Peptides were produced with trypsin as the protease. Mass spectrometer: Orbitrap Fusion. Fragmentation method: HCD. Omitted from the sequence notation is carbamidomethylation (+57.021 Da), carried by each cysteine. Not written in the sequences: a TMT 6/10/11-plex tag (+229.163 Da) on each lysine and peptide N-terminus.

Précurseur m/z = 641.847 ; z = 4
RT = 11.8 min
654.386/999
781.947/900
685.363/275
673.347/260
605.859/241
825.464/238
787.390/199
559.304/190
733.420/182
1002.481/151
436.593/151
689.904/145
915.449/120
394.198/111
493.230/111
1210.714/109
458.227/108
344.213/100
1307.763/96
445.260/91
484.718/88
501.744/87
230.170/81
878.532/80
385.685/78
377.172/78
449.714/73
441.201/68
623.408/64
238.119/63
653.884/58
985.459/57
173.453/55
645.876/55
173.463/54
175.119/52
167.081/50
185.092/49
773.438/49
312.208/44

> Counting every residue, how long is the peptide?
Peptide length = 20 residues.

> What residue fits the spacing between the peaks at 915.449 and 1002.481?
Gap 87.032: serine (S), residue mass 87.032.

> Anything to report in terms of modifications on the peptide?
No, none to report.

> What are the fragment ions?
* 167.081 = SP-H2O internal
* 175.119 = y1
* 185.092 = SP internal
* 230.170 = intact tag
* 344.213 = b1
* 436.593 = y10+++
* 445.260 = b2
* 559.304 = b3
* 605.859 = y9++
* 623.408 = PPAK internal
* 645.876 = y10-NH3++
* 654.386 = y10++
* 673.347 = b4
* 685.363 = y6
* 689.904 = y11++
* 733.420 = y12++
* 773.438 = y13-NH3++
* 781.947 = y13++
* 787.390 = b5
* 825.464 = y14++
* 915.449 = b6
* 985.459 = b7-NH3
* 1002.481 = b7
* 1210.714 = y9
* 1307.763 = y10

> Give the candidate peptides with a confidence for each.
NTNNNQSPSAPPAKPPSTQR, probability 99%

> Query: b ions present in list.
b1, b2, b3, b4, b5, b6 and b7.

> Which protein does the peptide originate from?
A-kinase anchor protein 4 (AKAP4, Q5JQC9), residues 184 to 203.